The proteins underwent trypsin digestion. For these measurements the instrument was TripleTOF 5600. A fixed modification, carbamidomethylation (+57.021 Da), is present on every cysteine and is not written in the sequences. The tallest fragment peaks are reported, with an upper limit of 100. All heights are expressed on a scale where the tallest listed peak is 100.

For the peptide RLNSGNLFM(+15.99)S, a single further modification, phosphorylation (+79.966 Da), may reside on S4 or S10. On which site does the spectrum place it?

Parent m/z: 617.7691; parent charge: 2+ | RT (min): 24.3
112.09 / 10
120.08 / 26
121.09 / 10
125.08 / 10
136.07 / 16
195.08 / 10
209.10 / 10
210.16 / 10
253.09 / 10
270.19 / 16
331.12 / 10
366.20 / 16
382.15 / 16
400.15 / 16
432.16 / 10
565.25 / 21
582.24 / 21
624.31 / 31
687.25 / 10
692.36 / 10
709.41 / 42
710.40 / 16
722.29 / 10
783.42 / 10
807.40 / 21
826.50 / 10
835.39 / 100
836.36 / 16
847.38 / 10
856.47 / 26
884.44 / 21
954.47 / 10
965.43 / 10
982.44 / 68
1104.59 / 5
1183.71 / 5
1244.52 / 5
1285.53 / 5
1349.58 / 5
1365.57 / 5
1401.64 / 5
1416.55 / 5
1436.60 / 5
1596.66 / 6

site: S4 | peptide: RLNS(+79.97)GNLFM(+15.99)S. Localization to S4 is in line with b9++ at 565.25, b7 at 835.39 and b8 at 982.44; localization to S10 is not.

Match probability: 0.98
Fragment ions: 253.09 y2, 400.15 y3, 270.19 b2, 722.29 b6, 835.39 b7, 982.44 b8, 565.25 b9++, 382.15 y3-H2O, 624.31 b6-H3PO4, 965.43 b8-NH3